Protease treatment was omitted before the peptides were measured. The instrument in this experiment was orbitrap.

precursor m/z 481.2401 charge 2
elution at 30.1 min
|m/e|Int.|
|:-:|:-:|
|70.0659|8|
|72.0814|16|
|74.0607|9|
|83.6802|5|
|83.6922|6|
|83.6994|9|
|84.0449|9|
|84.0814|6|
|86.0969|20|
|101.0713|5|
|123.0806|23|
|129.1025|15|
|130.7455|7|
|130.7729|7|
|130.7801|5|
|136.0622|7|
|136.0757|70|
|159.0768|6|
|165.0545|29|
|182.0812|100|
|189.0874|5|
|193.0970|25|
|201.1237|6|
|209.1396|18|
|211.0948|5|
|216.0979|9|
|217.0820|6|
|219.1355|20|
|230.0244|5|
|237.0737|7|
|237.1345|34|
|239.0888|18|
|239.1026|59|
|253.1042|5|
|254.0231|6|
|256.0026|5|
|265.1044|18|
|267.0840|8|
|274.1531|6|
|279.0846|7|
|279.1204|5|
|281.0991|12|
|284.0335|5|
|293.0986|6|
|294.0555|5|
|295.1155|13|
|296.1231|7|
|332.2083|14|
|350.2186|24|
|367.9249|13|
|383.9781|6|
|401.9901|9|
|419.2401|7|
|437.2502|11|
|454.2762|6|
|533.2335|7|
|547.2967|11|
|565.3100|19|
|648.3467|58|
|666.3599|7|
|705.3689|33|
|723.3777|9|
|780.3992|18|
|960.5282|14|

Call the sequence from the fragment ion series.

Since the precursor at m/z 481.2401 has charge 2+, its neutral mass is 960.466 Da.

Take water plus a proton (19.018) as the start and read the y series from the C-terminus:
y1 182.0812: +163.0634 = Y
y2 239.1026: +57.0214 = G
y3 296.1231: +57.0205 = G
The gap from the last y ion to the whole peptide (MH+) is 665.35, which corresponds to an unresolved gap

With a proton (1.007) as the starting point, the b ladder from the N-terminus reads:
b2 237.1345: +236.1272 = possibly H + V
b3 350.2186: +113.0841 = L/I
b4 437.2502: +87.0316 = S
b5 565.3100: +128.0598 = Q
b6 666.3599: +101.0499 = T
b7 723.3777: +57.0178 = G
b8 780.3992: +57.0215 = G
End of the b ladder to MH+ - H2O: 163.06 = Y

Combined: (236.1272 Da)LSQTGGY. These steps give only the mass of each gap. Leu and Ile weigh the same, so both are written L.

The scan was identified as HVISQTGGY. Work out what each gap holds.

236.1272 Da is HV, whose residues add up to 236.127.
Calculated mass 960.466 Da; observed 960.466 Da.

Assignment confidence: very high
Fragment ions:
  72.0814 immonium V
  74.0607 immonium T
  84.0449 immonium Q-17
  86.0969 immonium L/I
  101.0713 immonium Q
  136.0757 immonium Y
  159.0768 internal-TG
  182.0812 y(1)
  201.1237 internal-IS
  209.1396 a(2)
  216.0979 internal-SQ
  237.1345 b(2)
  239.1026 y(2)
  274.1531 b(5)-18^2
  296.1231 y(3)
  332.2083 b(3)-18
  350.2186 b(3)
  419.2401 b(4)-18
  437.2502 b(4)
  547.2967 b(5)-18
  565.3100 b(5)
  648.3467 b(6)-18
  666.3599 b(6)
  705.3689 b(7)-18
  723.3777 b(7)
  780.3992 b(8)